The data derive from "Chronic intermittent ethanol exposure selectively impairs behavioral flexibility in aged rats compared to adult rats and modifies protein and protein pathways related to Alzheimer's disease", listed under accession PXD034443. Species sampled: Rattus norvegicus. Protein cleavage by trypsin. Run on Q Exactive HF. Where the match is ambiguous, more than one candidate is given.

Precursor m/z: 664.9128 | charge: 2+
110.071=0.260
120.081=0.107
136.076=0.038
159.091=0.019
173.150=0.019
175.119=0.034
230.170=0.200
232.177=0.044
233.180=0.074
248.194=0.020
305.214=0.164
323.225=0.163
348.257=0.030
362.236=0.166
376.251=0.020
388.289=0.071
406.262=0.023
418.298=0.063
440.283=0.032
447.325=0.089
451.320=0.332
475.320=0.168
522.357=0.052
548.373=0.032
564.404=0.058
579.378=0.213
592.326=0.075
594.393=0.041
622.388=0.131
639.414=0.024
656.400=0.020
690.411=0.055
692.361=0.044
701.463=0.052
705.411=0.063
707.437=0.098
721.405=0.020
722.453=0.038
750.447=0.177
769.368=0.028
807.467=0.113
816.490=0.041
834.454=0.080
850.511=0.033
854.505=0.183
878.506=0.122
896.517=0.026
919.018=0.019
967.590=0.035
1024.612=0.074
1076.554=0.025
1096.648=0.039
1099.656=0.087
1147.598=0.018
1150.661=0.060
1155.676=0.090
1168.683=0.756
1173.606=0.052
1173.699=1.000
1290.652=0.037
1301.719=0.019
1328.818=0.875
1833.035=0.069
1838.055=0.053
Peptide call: [+304.2071]-GIFQGAK[+304.2071], 99%
Modified residues: a TMTpro tag on the N-terminus and a TMTpro tag on K7
Molecular formula: C49[13C]14H103N11[15N]4O15
Precursor error: +0.1 ppm
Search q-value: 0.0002
Protein match: E3 ubiquitin-protein ligase MIB2 (Mib2, Q68LP1)
Protein positions: 156-162
Protein's organism: Rattus norvegicus
Order taken from the database: none
Fragment assignments: [(120.081, "Imm-F"), (305.214, "cleaved tag"), (362.236, "b1+"), (447.325, "a2+"), (451.320, "y1+"), (475.320, "b2+"), (522.357, "y2+"), (579.378, "y3+"), (594.393, "a3+"), (622.388, "b3+"), (656.400, "precursor-NH3++"), (690.411, "y4-NH3+"), (707.437, "y4+"), (722.453, "a4+"), (750.447, "b4+"), (807.467, "b5+"), (850.511, "a6+"), (854.505, "y5+"), (878.506, "b6+"), (967.590, "y6+"), (1328.818, "precursor+")]